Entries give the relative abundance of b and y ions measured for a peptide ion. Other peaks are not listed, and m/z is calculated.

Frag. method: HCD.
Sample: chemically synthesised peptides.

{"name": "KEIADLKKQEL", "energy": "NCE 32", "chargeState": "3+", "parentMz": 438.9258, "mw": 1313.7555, "x": [132.102,258.145,261.145,323.200,371.229,379.742,389.203,437.256,442.266,472.774,517.298,527.816,529.316,557.293,592.338,593.838,645.393,670.377,758.477,798.472,873.504,944.541], "I": [29,7,2,19,19,100,4,6,5,17,37,6,21,45,9,24,42,5,6,4,9,15], "assignment": ["y_1+","b_2+","y_2+","y_5++","b_3+","y_6++","y_3+","y_7++","b_4+","y_8++","y_4+","b_9++","y_9++","b_5+","b_10++","y_10++","y_5+","b_6+","y_6+","b_7+","y_7+","y_8+"]}

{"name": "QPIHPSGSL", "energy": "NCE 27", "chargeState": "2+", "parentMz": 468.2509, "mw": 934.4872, "x": [110.071,132.102,219.134,276.155,363.187,402.704,404.222,460.240,476.262,597.299,710.383,717.368,804.400,807.436], "I": [6,95,46,8,4,12,3,100,4,14,5,1,9,5], "assignment": ["imm(H)","y_1+","y_2+","y_3+","y_4+","b_8++","y_8++","y_5+","b_4+","y_6+","y_7+","b_7+","b_8+","y_8+"]}

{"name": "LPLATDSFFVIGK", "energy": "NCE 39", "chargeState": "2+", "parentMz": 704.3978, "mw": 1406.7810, "x": [147.113,204.134,211.144,317.218,324.228,395.265,416.287,563.355,698.372,797.456,845.440,1013.530,1084.567], "I": [33,46,100,27,11,7,13,6,6,8,5,8,13], "assignment": ["y_1+","y_2+","b_2+","y_3+","b_3+","b_4+","y_4+","y_5+","b_7+","y_7+","b_8+","y_9+","y_10+"]}

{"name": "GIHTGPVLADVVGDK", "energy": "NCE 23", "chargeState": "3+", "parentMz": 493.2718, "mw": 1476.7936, "x": [147.113,171.113,259.153,262.140,282.150,308.172,316.666,319.161,331.685,352.185,388.227,408.727,409.219,418.230,423.745,466.241,481.259,506.787,517.298,530.793,535.298,563.294,580.327,632.325,654.351,662.362,703.362,775.446,816.446,846.483,915.515,961.510,1060.579], "I": [3,1,3,3,23,3,2,25,13,18,37,27,14,40,18,7,17,1,27,6,1,4,2,79,3,99,100,27,29,3,2,8,2], "assignment": ["y_1+","b_2+","y_5++","y_2+","b_6++","b_3+","y_6++","y_3+","b_7++","y_7++","b_8++","y_8++","b_4+","y_4+","b_9++","b_5+","b_10++","y_10++","y_5+","b_11++","y_11++","b_6+","b_12++","y_6+","y_13++","b_7+","y_7+","b_8+","y_8+","b_9+","y_9+","b_10+","b_11+"]}

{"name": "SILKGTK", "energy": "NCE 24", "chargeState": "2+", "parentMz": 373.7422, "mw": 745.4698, "x": [147.113,201.123,248.160,273.684,305.182,314.207,330.226,433.277,442.302,499.324,546.361,600.372,659.445], "I": [6,29,1,6,15,2,8,14,1,1,100,3,2], "assignment": ["y_1+","b_2+","y_2+","y_5++","y_3+","b_3+","y_6++","y_4+","b_4+","b_5+","y_5+","b_6+","y_6+"]}

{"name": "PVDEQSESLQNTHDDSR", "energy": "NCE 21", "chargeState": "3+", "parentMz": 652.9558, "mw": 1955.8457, "x": [197.128,262.151,312.155,315.136,365.659,377.178,422.681,441.198,486.710,492.205,543.252,569.257,586.768,629.264,651.289,656.289,694.805,730.311,733.331,758.835,785.331,790.845,823.356,844.354,848.358,872.363,880.870,930.404,972.413,985.447,1113.506], "I": [32,71,10,2,3,2,3,11,4,5,4,7,9,8,7,4,24,2,2,16,4,3,13,7,83,9,100,14,3,1,2], "assignment": ["b_2+","y_2+","b_3+","y_5++","y_6++","y_3+","y_7++","b_4+","y_8++","y_4+","y_9++","b_5+","y_10++","y_5+","y_11++","b_6+","y_12++","y_6+","b_13++","y_13++","b_7+","b_14++","y_14++","y_7+","b_15++","b_8+","y_15++","y_16++","y_8+","b_9+","b_10+"]}

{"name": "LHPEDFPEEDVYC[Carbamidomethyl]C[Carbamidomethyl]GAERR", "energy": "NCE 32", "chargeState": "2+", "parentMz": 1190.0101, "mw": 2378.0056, "x": [175.119,251.150,331.220,585.761,592.273,739.341,820.843,894.377,951.891,1064.939,1094.479,1170.514,1209.506], "I": [20,36,12,10,8,6,10,100,6,61,6,12,11], "assignment": ["y_1+","b_2+","y_2+","y_9++","b_5+","b_6+","y_13++","y_14++","y_15++","y_17++","b_9+","y_9+","b_10+"]}

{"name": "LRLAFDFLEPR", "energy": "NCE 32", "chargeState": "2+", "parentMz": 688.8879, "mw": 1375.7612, "x": [175.119,270.192,272.172,383.277,401.214,432.242,454.314,514.298,601.382,632.346,661.367,716.409,776.394,863.477,923.462,976.561,994.499,1105.604,1107.583,1202.657], "I": [10,6,100,1,2,1,1,2,1,2,35,40,4,5,6,6,7,53,13,2], "assignment": ["y_1+","b_2+","y_2+","b_3+","y_3+","b_7++","b_4+","y_4+","b_5+","y_10++","y_5+","b_6+","y_6+","b_7+","y_7+","b_8+","y_8+","b_9+","y_9+","b_10+"]}

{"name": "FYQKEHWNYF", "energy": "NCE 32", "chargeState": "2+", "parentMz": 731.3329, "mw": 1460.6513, "x": [166.086,311.139,329.150,510.240,567.262,648.793,766.331,833.394,1019.473,1023.468,1133.516], "I": [61,88,94,24,100,25,41,74,40,30,63], "assignment": ["y_1+","b_2+","y_2+","b_7++","b_8++","b_9++","y_5+","b_6+","b_7+","y_7+","b_8+"]}